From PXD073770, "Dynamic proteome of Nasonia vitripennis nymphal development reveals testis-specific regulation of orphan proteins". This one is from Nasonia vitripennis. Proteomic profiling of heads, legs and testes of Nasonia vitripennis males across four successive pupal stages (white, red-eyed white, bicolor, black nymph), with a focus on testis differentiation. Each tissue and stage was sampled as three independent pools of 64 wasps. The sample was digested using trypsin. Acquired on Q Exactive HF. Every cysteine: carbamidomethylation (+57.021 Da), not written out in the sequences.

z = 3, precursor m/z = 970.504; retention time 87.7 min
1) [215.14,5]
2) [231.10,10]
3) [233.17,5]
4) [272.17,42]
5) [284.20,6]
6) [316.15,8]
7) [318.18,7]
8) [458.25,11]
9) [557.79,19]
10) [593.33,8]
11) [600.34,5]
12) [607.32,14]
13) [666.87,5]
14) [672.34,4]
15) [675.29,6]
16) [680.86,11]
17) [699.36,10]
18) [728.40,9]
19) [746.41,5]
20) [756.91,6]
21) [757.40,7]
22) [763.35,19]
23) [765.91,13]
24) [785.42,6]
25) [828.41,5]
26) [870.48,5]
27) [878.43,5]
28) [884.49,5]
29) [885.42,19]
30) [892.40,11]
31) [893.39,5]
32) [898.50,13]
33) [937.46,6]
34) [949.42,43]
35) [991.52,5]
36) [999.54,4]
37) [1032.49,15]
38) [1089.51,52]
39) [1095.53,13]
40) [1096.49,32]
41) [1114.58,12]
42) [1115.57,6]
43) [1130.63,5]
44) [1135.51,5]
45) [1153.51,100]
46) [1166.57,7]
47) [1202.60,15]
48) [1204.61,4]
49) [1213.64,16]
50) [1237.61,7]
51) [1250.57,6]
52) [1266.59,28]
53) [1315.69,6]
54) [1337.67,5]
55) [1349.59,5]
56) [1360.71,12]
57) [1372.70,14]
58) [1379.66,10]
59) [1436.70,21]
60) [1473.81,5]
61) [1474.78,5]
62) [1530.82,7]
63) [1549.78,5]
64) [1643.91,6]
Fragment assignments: {"215.14": "internal-IT", "231.10": "b2", "272.17": "y2", "284.20": "internal-IGL", "316.15": "internal-TDV", "318.18": "internal-FIG", "458.25": "y3", "557.79": "b10++", "600.34": "b5", "607.32": "b11++", "672.34": "b12-NH3++", "680.86": "b12++", "728.40": "b6", "756.91": "b14-H2O++", "757.40": "b14-NH3++", "763.35": "y6", "765.91": "b14++", "785.42": "b7", "870.48": "b16-NH3++", "885.42": "y8-CH4SO", "892.40": "y7", "898.50": "b8", "949.42": "y8", "999.54": "b9", "1032.49": "y9-CH4SO", "1089.51": "y10-CH4SO", "1096.49": "y9", "1114.58": "b10", "1153.51": "y10", "1202.60": "y11-CH4SO", "1213.64": "b11", "1266.59": "y11", "1360.71": "b12", "1372.70": "y13-CH4SO", "1379.66": "y12", "1436.70": "y13", "1473.81": "b13", "1530.82": "b14", "1549.78": "y14", "1643.91": "b15"}
Leading candidate: TELKQQGITDVFIGLIGFGEGM(ox)TWPR [secure]
Protein match: Apolipophorins (100120378, A0A7M7G5E8); Protein's organism: Nasonia vitripennis; Precursor neutral mass: 2908.490 Da; Order not shown by the fragments: T1-E2, L3-Q5, G21-T23, P25-R26